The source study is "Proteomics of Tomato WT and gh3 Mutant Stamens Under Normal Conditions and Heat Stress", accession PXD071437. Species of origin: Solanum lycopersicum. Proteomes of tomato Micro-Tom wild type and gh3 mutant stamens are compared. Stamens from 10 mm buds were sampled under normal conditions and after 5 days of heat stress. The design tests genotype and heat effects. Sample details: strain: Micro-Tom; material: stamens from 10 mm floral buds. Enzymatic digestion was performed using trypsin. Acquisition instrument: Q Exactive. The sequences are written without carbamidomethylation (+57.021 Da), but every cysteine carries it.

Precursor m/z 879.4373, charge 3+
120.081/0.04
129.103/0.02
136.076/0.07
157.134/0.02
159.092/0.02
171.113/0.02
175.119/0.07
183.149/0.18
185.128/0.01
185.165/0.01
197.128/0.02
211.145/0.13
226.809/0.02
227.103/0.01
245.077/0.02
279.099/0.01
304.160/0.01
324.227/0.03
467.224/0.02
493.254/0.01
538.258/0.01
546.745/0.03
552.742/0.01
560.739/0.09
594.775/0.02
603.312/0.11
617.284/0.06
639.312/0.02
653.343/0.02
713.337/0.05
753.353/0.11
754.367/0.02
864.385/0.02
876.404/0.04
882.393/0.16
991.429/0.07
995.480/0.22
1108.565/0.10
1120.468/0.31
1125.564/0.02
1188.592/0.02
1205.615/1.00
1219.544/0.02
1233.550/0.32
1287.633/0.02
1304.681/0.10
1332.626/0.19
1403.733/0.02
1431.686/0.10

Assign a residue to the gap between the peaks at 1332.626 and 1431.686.
Observed 99.060, residue mass 99.068, matched to valine (V).

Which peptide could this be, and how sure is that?
GIQGHGYYDELVVPIIENTAYER
Reliability: near certain, 99%

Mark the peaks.
  175.119 y1
  304.160 y2
  467.224 y3
  538.258 y4
  639.312 y5
  753.353 y6
  882.393 y7
  995.480 y8
  1108.565 y9
  1205.615 y10
  603.312 y10(2+)
  1304.681 y11
  1403.733 y12
  171.113 b2
  493.254 b5
  713.337 b7
  876.404 b8
  991.429 b9
  1120.468 b10
  560.739 b10(2+)
  1233.550 b11
  617.284 b11(2+)
  1332.626 b12
  1431.686 b13
  864.385 y7-18
  1188.592 y10-17
  183.149 PI-28 internal
  197.128 VP internal
  211.145 PI internal
  245.077 DE internal
  279.099 YD internal
  324.227 PII internal
  136.076 imm Y

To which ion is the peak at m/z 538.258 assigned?
Assignment for m/z 538.258: y4, i.e. the last 4 residues (AYER), charge 1+.